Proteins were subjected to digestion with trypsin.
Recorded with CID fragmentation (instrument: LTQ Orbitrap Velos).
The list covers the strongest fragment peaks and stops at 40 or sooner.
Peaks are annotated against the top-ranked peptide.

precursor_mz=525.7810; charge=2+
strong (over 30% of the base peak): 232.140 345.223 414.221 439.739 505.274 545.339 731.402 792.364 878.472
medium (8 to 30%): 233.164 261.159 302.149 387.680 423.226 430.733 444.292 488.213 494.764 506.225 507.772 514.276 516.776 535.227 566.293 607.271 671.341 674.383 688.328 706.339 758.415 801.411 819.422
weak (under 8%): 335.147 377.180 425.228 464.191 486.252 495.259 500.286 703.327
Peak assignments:
mz,ion
232.140,y2+
345.223,y3+
444.292,y4+
545.339,y5+
674.383,y6+
731.402,y7+
878.472,y8+
439.739,y8++
377.180,b4+
506.225,b5+
607.271,b6+
706.339,b7+
819.422,b8+
430.733,y8-H2O++
302.149,b3-H2O+
488.213,b5-H2O+
688.328,b7-H2O+
801.411,b8-H2O+
516.776,precursor-H2O++
Proposed sequence: ATFGETVIGR
Certainty: almost certain
Formula: C46H75N13O15
Monoisotopic mass: 1049.5506 Da
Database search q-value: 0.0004